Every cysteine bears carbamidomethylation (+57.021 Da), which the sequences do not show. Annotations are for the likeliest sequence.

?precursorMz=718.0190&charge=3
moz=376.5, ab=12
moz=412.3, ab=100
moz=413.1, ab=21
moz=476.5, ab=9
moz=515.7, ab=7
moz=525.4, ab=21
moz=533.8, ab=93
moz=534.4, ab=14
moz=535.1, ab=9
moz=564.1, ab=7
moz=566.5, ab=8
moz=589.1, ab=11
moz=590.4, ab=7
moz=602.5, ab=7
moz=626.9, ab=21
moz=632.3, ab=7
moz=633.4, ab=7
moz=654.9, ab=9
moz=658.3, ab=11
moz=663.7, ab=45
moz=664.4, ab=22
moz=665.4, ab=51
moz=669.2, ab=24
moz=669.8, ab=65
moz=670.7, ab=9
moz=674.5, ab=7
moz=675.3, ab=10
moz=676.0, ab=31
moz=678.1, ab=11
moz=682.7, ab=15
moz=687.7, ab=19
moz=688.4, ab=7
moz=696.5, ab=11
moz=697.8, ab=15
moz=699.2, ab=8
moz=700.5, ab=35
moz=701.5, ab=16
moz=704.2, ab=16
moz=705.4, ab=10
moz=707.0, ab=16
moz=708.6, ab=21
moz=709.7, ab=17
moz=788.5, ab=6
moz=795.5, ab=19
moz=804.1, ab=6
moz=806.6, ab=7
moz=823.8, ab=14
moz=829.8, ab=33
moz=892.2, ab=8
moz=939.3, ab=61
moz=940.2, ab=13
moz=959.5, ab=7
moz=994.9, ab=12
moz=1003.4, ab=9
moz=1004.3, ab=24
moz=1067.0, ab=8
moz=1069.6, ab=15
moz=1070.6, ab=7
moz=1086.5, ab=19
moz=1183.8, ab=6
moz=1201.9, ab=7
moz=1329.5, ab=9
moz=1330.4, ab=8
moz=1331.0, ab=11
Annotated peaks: no assignments
Candidate sequences: not identified

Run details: Sample: Mus musculus. Experimental condition: strain: 4T1; material: extracellular vesicles; treatment: paclitaxel; time: 72 h; medium: EV-depleted medium with 5% FBS. The experiment used LTQ Orbitrap Elite as its mass spectrometer. Fragments were measured at unit resolution, so match them within 0.5 m/z.